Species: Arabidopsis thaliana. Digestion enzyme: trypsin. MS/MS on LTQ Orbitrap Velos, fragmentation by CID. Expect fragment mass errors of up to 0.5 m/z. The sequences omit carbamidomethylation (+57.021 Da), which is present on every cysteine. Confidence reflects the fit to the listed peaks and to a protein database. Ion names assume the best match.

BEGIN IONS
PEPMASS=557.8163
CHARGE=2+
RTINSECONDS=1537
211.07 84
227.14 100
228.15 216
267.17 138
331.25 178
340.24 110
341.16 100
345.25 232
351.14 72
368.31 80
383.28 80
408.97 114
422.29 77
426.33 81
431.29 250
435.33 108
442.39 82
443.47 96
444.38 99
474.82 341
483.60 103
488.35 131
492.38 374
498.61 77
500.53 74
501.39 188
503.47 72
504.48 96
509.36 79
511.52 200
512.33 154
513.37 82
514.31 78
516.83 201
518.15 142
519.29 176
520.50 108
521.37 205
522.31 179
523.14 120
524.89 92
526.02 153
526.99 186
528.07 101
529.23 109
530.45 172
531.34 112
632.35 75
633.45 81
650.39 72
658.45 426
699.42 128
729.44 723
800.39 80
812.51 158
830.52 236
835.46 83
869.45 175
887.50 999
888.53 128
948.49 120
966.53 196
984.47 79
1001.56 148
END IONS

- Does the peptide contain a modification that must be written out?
  None to report.

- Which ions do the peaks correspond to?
  431.29 → y4
658.45 → y6
729.44 → y7
830.52 → y8
887.50 → y9
444.38 → y9 2+
1001.56 → y10
501.39 → y10 2+
228.15 → b2
869.45 → b9
812.51 → y8-H2O
984.47 → y10-NH3
492.38 → y10-H2O 2+
211.07 → b2-NH3
267.17 → b3-H2O
368.31 → b4-H2O
888.53 → y9 isotope

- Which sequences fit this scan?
  INGTANINAVK
Match probability: 0.99
Also possible: none close